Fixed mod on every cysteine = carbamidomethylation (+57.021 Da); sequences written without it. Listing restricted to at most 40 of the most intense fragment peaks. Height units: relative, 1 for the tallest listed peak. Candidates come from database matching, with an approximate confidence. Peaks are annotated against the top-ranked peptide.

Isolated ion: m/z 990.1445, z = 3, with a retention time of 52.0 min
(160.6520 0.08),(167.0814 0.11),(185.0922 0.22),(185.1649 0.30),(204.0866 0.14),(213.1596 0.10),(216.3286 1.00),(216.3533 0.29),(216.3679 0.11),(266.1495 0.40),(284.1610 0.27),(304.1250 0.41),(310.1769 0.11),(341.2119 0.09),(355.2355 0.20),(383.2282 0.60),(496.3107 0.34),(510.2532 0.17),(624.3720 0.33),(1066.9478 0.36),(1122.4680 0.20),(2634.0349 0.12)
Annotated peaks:
310.1769  y2 +YK
510.2532  y4 +AE
1066.9478  y20++
213.1596  b2 +VI
496.3107  b5 +PSV
1122.4680  y21-NH3++
185.1649  a2
266.1495  PSV-H2O internal
284.1610  PSV internal
383.2282  PSVV internal
624.3720  PSVVIQ internal
Best hit: VIPSVVIQPASNNEGEGEHEGTVDAEYK
P(correct): 0.60

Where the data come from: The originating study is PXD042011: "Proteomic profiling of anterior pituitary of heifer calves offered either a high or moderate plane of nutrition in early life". Sample source (organism): Bos taurus. Peptides were produced with trypsin as the protease. The spectra come from Q Exactive HF, and fragmentation was by HCD.